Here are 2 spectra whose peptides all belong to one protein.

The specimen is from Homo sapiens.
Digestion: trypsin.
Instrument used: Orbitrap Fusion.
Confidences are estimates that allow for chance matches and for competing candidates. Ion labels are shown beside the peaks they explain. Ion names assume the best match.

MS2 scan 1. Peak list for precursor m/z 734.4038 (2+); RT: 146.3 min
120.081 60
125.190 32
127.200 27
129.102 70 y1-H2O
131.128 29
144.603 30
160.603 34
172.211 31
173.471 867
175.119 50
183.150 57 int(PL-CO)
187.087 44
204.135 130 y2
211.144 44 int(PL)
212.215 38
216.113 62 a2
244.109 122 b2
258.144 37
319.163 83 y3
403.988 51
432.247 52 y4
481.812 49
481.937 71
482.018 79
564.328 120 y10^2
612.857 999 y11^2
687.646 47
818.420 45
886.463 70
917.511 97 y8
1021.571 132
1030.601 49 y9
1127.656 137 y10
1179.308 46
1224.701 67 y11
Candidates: {"GWPPLSWLVIDGK": 0.99}

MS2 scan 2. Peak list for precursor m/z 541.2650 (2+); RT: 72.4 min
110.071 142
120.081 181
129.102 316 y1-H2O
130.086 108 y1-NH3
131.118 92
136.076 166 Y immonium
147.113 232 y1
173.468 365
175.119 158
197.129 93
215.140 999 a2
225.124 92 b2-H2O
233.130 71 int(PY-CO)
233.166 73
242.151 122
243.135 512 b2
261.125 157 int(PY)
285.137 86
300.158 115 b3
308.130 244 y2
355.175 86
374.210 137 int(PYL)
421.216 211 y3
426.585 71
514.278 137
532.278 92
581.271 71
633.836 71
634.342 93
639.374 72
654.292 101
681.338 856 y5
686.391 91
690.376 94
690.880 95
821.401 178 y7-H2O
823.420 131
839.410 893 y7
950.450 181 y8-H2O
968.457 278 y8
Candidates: {"LEGTPYLC[Carboxymethyl]K": 0.99}

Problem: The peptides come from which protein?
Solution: Disco-interacting protein 2 homolog A (DIP2A, Q14689).